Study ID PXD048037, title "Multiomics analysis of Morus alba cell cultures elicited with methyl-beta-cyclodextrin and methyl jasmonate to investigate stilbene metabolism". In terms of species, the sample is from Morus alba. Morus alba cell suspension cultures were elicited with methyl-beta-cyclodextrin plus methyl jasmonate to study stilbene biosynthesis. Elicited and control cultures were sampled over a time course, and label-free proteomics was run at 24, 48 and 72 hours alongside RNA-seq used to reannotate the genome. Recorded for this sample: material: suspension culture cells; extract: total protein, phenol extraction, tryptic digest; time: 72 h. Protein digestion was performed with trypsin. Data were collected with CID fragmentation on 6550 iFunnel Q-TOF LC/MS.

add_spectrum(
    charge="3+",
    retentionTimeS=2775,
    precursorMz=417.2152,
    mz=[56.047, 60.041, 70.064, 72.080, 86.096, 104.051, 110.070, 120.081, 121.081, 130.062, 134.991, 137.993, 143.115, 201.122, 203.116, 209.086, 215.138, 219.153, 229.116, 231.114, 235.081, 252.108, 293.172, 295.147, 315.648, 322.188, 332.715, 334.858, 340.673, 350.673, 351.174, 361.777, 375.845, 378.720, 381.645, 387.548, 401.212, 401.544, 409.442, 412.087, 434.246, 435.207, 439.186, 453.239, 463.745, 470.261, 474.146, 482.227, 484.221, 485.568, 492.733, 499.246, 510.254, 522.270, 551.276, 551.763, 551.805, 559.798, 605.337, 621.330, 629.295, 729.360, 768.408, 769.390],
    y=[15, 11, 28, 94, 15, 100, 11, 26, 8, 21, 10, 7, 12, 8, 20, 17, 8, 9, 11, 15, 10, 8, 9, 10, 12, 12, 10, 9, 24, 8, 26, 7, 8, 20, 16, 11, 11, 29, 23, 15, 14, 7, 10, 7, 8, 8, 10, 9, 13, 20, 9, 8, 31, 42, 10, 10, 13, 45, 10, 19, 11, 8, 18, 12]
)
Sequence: MVNHFVAEFR [good]
Modifications: none
Explained intensity: 43%
Cleavages seen: 7 of 9
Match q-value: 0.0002
Residues the ladder does not order: A7-E8, F9-R10
Marked peaks:
72.080  immonium V
104.051  immonium M
110.070  immonium H
120.081  immonium F
231.114  b(2)
252.108  internal NH
322.188  y(2)
453.239  y(7)²⁺
482.227  b(4)
510.254  y(8)²⁺
522.270  y(4)
551.276  y(9)-NH3²⁺
559.798  y(9)²⁺
621.330  y(5)
629.295  b(5)
768.408  y(6)